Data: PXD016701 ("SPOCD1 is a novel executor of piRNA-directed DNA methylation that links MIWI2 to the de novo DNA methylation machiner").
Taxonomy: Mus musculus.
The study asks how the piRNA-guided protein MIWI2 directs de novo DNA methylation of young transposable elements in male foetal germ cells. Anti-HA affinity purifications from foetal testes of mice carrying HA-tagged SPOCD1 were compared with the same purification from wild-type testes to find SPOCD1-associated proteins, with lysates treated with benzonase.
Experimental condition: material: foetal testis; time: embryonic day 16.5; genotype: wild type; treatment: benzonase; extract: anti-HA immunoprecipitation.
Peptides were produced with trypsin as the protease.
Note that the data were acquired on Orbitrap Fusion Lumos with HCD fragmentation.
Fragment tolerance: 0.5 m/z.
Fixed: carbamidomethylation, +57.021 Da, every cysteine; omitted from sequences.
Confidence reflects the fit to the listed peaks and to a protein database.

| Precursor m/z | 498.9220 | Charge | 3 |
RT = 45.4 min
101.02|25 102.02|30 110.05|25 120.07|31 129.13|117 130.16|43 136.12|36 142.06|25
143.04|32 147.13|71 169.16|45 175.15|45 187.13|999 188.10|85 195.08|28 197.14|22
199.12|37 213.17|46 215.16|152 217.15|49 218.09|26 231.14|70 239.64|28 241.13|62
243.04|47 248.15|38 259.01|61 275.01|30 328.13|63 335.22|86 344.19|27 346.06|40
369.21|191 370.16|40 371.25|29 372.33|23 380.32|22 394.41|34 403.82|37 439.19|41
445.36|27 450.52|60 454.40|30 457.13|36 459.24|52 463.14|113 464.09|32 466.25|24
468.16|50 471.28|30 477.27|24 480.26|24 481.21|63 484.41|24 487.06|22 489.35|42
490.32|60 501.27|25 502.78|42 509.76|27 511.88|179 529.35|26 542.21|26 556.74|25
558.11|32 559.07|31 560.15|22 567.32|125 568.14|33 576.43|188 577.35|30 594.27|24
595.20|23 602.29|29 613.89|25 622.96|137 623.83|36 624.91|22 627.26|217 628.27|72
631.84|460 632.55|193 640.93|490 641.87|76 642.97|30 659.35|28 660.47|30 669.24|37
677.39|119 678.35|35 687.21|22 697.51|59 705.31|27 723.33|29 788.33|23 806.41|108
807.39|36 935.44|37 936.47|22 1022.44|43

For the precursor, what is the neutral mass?
1493.744 Da; that is (m/z − 1.00728) times 3.

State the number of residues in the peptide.
A total of 13 residues.

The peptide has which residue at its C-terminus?
K = lysine.

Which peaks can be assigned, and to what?
m/z 147.13: y1+
m/z 248.15: y2+
m/z 335.22: y3+
m/z 463.14: y4+
m/z 576.43: y5+
m/z 677.39: y6+
m/z 806.41: y7+
m/z 935.44: y8+
m/z 511.88: y9++
m/z 640.93: y11++
m/z 215.16: b2+
m/z 344.19: b3+
m/z 129.13: y1-H2O+
m/z 567.32: y10-H2O++
m/z 631.84: y11-H2O++
m/z 197.14: b2-H2O+
m/z 542.21: b5-H2O+
m/z 187.13: a2+
m/z 464.09: y4+ iso1
m/z 577.35: y5+ iso1
m/z 678.35: y6+ iso1
m/z 807.39: y7+ iso1
m/z 936.47: y8+ iso1

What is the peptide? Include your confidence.
TIEESEETLKSTK - 99%

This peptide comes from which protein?
Structural maintenance of chromosomes protein 2 (Smc2, Q8CG48), residues 751 to 763.

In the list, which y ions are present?
y1, y2, y3, y4, y5, y6, y7, y8, y9 and y11.

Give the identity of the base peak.
It is a2+ at m/z 187.13: the first 2 residues (TI), charge 1+, minus CO.